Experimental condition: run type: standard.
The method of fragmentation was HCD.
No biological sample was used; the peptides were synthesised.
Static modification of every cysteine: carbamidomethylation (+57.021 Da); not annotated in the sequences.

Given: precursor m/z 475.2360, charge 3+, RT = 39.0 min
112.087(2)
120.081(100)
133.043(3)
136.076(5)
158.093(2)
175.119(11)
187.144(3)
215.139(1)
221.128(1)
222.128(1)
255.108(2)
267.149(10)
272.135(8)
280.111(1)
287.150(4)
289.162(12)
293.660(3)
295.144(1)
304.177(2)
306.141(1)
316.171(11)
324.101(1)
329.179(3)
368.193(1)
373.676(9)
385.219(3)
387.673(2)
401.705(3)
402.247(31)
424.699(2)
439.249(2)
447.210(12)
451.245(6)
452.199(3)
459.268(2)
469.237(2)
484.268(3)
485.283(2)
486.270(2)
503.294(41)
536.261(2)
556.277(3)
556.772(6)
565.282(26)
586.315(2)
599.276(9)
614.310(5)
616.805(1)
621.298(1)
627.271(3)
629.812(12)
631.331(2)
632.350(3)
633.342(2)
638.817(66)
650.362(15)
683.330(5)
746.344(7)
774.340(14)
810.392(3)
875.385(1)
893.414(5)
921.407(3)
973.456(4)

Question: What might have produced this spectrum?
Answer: FFRYCFTLNR
Match confidence: confident

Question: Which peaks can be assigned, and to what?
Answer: 112.087 -> R-17 immonium, 120.081 -> F immonium, 133.043 -> C(cam) immonium, 136.076 -> Y immonium, 158.093 -> y1-17, 175.119 -> y1, 187.144 -> internal-TL-28, 215.139 -> internal-TL, 267.149 -> a2, 272.135 -> y2-17, 289.162 -> y2, 295.144 -> b2, 304.177 -> internal-FR, 324.101 -> internal-YC, 329.179 -> internal-TLN, 385.219 -> y3-17, 387.673 -> b5^2, 402.247 -> y3, 451.245 -> b3, 452.199 -> b6-18^2, 469.237 -> p-18^3, 485.283 -> y4-18, 486.270 -> y4-17, 503.294 -> y4, 556.277 -> y8-18^2, 556.772 -> y8-17^2, 565.282 -> y8^2, 586.315 -> a4, 614.310 -> b4, 627.271 -> internal-FRYC, 629.812 -> y9-18^2, 632.350 -> y5-18, 633.342 -> y5-17, 638.817 -> y9^2, 650.362 -> y5, 746.344 -> a5, 774.340 -> b5, 810.392 -> y6, 893.414 -> a6, 921.407 -> b6, 973.456 -> y7

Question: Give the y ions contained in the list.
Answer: y1, y2, y3, y4, y5, y6, y7, y8 and y9.

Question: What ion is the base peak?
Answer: The m/z 120.081 peak is F immonium, meaning the immonium ion of phenylalanine.

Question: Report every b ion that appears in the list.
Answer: b2, b3, b4, b5 and b6.

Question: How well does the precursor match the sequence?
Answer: Error -0.4 ppm vs. calculated m/z 475.2362.